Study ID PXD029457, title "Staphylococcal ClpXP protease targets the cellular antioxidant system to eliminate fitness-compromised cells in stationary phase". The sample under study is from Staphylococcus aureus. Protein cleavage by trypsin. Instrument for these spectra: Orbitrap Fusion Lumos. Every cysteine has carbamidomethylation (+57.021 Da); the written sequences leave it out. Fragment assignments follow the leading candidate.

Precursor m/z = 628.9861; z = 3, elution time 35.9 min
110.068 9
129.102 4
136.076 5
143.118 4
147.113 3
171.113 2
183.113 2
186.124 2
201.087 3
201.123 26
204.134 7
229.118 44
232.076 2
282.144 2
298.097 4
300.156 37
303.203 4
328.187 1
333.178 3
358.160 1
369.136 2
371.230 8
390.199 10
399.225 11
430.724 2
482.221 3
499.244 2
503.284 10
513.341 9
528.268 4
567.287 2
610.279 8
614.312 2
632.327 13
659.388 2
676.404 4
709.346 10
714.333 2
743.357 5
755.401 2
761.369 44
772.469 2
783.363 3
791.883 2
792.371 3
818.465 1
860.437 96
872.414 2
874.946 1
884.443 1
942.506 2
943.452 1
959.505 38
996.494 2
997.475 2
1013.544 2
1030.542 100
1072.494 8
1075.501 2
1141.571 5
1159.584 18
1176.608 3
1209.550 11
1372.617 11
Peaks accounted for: y1-H2O at 129.10; Imm-Y at 136.08; y1 at 147.11; y2-H2O at 186.12; y2 at 204.13; b2 at 298.10; y3 at 303.20; b3 at 369.14; b4 at 482.22; y5 at 513.34; b5 at 610.28; y6 at 676.40; b6 at 709.35; b13-NH3^2 at 783.36; b13^2 at 791.88; b7 at 872.41; y8 at 942.51; b8 at 943.45; y9 at 1013.54; b9 at 1072.49; y10-NH3 at 1159.58; y10 at 1176.61; b10 at 1209.55; b11 at 1372.62
Best match: HCALQVYAEHYPIVGK - 0.99
Calculated mass: 1883.9352 Da; Precursor mass error: +0.7 ppm; Share of listed intensity explained: 20%; Cleavages seen: 13 of 15; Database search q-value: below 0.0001; Residues the ladder does not order: H1-C2, P12-I13
Likely interfering peptide: VEAVVEELGGEK, 2+, precursor 629.83. Ions: b2 at 229.12; b3 at 300.16; y3 at 333.18; y4 at 390.20; b4 at 399.23; y5 at 503.28; y6 at 632.33; y7 at 761.37; y8 at 860.44; y9 at 959.51; y10 at 1030.54